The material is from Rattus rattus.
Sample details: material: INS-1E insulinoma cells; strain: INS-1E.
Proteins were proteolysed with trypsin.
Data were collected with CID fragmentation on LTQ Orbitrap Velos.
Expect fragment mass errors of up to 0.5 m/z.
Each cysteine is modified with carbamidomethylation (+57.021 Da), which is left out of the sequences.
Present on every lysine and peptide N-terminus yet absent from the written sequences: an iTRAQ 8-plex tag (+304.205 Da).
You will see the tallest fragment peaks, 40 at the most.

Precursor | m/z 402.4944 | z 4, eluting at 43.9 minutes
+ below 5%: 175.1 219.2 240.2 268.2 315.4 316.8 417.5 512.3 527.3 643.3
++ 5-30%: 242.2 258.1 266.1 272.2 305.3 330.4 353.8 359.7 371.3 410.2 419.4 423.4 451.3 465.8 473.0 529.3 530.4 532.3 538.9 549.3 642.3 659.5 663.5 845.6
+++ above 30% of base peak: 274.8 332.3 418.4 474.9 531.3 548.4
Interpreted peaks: y2(2+) at 274.8 | b1 at 418.4 | y3(2+) at 332.3 | y6(2+) at 474.9 | y2 at 548.4 | b2 at 531.3 | b3(2+) at 330.4 | b5(2+) at 423.4 | b6(2+) at 473.0 | b3 at 659.5 | y7(2+) at 538.9 | y1 at 451.3 | b1 iso1 at 419.4 | y5(2+) at 410.2 | y6-H2O(2+) at 465.8 | b5 at 845.6 | y2 iso1 at 549.3 | y3 at 663.5 | b2 iso1 at 532.3
Sequence: ILQEGVDPK
Confidence: 0.99
Elemental formula: C58[13C]14H123N17[15N]2O21
Theoretical neutral mass: 1605.9551 Da
Share of listed intensity explained: 77%
Measured neutral mass: 1605.948 Da